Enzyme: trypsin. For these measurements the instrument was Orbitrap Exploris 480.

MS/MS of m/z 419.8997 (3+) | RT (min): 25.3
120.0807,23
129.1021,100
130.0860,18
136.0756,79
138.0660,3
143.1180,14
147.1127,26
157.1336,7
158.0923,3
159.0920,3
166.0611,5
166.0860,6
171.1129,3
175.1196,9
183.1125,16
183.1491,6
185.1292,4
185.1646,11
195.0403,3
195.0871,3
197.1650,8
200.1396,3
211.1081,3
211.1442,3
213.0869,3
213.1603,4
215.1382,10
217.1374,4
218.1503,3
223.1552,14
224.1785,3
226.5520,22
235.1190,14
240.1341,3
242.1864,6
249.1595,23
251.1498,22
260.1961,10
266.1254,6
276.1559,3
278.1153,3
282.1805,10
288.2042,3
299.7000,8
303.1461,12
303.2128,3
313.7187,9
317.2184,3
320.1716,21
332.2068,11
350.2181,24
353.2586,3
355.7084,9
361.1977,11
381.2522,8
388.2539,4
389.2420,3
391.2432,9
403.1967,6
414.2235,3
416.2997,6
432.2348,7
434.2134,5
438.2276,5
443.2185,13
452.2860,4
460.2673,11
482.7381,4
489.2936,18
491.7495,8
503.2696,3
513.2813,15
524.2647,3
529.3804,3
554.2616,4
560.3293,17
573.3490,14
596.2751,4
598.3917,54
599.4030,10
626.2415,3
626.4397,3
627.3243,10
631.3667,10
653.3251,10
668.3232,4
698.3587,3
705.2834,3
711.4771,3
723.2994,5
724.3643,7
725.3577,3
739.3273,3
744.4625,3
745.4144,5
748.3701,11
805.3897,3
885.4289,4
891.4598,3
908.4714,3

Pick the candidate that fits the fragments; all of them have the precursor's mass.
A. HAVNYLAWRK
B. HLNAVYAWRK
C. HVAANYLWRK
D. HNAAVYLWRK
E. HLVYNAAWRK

The answer is HLVYNAAWRK, option E. b and y ions matched in the spectrum: 5 for A, 6 for B, 3 for C, 3 for D and 12 for E.

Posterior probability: 0.99
Annotated peaks:
- 129.1021: y1-H2O
- 130.0860: y1-NH3
- 136.0756: immonium Y
- 147.1127: y1
- 159.0920: immonium W
- 223.1552: a2
- 251.1498: b2
- 303.2128: y2
- 332.2068: b3-H2O
- 350.2181: b3
- 414.2235: precursor-NH3^3+
- 489.2936: y3
- 513.2813: b4
- 560.3293: y4
- 627.3243: b5
- 631.3667: y5
- 698.3587: b6
- 745.4144: y6
- 908.4714: y7
Likely co-fragmented peptide: KIPLAVAK, charge 2, m/z 420.29; its peaks: y2 218.1503, b2 242.1864, y3 317.2184, y4 388.2539, y6 598.3917, y7 711.4771